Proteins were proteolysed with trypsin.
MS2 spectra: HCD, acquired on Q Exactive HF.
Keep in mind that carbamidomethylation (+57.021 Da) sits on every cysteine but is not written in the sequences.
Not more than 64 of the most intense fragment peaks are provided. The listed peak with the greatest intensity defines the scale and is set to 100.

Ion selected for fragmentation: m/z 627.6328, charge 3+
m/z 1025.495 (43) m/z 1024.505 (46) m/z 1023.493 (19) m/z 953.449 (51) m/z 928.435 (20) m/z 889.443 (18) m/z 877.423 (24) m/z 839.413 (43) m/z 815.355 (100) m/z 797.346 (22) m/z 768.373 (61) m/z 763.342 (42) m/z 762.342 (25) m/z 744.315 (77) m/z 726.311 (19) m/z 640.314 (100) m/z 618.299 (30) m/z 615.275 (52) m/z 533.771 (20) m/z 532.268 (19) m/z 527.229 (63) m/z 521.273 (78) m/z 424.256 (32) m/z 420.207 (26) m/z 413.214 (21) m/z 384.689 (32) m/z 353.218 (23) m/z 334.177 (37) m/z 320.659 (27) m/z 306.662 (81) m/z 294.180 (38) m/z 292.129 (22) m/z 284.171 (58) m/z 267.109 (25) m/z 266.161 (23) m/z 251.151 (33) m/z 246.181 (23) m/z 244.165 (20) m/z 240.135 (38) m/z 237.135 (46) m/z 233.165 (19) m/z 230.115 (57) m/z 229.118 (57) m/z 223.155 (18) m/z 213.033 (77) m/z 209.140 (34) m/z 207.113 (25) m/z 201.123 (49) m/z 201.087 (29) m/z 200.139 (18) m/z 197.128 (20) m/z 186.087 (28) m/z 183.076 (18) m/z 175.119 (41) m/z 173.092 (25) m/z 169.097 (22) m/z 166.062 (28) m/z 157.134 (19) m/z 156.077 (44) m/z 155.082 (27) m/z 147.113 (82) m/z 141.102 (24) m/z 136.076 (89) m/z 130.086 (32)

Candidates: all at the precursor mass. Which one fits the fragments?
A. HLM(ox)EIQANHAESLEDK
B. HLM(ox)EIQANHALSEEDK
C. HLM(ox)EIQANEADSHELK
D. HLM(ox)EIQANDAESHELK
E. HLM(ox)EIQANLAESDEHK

Answer: E

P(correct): 99%
Fragment matches: {"y1-NH3": 130.09, "y1": 147.11, "y3^2": 207.11, "a2": 223.16, "b2": 251.15, "y2-H2O": 266.16, "y2": 284.17, "b5^2": 320.66, "b6^2": 384.69, "y3": 413.21, "b7^2": 420.21, "b4": 527.23, "b9^2": 533.77, "y5": 615.28, "b5": 640.31, "y6-H2O": 726.31, "y6": 744.32, "b6": 768.37, "y7-H2O": 797.35, "y7": 815.36, "b7": 839.41, "y8": 928.44, "b8": 953.45}